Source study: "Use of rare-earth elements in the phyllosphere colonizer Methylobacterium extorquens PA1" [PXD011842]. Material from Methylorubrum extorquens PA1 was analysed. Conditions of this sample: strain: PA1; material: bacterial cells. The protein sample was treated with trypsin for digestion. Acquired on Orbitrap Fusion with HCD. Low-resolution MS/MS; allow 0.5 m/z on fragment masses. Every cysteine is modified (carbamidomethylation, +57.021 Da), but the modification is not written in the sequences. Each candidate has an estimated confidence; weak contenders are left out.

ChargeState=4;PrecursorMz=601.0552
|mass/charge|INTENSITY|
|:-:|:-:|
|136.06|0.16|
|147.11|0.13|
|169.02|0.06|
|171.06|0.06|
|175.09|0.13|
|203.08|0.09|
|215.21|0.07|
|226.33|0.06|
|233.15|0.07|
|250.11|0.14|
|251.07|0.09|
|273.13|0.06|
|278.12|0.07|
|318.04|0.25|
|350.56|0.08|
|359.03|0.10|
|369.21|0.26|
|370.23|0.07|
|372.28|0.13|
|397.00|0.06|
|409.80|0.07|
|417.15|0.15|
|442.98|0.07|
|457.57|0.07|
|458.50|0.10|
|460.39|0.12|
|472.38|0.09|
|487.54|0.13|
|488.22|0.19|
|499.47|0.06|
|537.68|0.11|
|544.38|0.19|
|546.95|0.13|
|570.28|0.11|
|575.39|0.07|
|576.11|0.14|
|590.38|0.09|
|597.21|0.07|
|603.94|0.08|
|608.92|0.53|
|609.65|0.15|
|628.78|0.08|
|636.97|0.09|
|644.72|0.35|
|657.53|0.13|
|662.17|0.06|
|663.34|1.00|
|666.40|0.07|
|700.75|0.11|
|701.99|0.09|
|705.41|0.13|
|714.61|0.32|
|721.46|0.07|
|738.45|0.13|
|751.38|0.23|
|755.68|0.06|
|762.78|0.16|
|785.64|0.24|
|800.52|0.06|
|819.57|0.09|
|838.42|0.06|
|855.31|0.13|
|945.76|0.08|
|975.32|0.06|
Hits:
1) EGDLYDAHNVTIVHHVNQALR, confident, 99%
Modifications: none
Calculated mass: 2400.1935 Da
Explained intensity: 33%
Bonds covered: 8 of 20
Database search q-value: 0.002
From protein: Protein translocase subunit SecA (secA, B7KUB4)
Annotated peaks: [(136.06, "imm(Y)"), (169.02, "b2-H2O"), (175.09, "y1"), (359.03, "y3"), (546.95, "y14+++"), (644.72, "y11++"), (663.34, "y17+++"), (705.41, "b13-H2O++ or b19+++"), (714.61, "b13++"), (751.38, "y13++"), (819.57, "y14++"), (855.31, "y15++")]